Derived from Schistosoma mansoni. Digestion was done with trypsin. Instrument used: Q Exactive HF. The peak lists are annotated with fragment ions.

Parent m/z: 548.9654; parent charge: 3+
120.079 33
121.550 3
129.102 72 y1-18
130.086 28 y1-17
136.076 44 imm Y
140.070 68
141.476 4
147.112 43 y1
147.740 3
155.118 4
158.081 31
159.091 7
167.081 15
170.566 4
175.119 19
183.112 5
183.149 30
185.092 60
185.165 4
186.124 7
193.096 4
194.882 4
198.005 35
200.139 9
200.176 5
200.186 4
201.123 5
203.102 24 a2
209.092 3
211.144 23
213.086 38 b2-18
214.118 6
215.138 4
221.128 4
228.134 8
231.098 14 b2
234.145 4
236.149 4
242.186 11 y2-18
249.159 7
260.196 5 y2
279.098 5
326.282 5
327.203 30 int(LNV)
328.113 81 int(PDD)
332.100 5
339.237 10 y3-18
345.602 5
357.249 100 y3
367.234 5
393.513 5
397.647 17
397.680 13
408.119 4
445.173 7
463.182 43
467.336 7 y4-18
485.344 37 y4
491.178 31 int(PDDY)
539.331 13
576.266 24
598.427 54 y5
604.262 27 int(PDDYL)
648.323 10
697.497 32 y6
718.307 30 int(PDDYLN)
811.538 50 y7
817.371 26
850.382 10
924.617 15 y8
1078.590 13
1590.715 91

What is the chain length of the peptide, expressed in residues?
14 residues.

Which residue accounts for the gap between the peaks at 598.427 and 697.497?
The gap comes to 99.070. The residue that fits is valine (V), residue mass 99.068.

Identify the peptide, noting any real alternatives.
ETPDDYLNVLKPIK, near certain, 99%

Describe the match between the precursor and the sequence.
The error is -1.6 ppm relative to the theoretical m/z of 548.9663.

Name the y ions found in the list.
y1, y2, y3, y4, y5, y6, y7 and y8.

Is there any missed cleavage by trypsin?
Zero missed sites.

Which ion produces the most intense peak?
Assignment for m/z 357.249: y3, i.e. the last 3 residues (PIK), charge 1+.